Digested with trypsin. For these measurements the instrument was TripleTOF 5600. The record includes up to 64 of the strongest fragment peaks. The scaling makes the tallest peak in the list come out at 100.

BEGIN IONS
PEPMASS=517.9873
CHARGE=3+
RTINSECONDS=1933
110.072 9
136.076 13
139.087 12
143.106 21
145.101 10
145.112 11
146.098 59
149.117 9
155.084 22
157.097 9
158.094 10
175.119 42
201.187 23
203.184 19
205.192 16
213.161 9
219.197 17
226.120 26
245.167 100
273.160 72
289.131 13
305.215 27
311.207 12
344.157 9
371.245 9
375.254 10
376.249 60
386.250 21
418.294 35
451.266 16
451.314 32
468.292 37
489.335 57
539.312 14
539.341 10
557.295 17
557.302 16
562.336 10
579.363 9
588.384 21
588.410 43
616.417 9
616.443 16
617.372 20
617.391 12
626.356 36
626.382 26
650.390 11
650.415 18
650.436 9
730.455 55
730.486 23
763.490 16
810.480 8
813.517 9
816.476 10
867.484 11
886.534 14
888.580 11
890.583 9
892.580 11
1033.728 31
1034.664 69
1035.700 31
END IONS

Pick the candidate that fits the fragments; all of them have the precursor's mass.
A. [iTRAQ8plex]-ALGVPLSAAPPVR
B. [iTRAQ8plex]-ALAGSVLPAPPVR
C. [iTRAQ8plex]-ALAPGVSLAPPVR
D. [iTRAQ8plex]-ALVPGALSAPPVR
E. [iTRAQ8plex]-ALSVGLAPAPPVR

Pick D, [iTRAQ8plex]-ALVPGALSAPPVR. b and y ions matched in the spectrum: 6 for A, 6 for B, 6 for C, 9 for D and 5 for E.

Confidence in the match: secure, 99%
Peak identities: {"376.249": "b1", "489.335": "b2", "588.410": "b3", "175.119": "y1", "468.292": "y4", "626.356": "y6", "305.215": "whole tag", "226.120": "int(PGA)", "451.266": "y4-NH3", "158.094": "y1-NH3", "371.245": "y3", "813.517": "b6", "810.480": "y8"}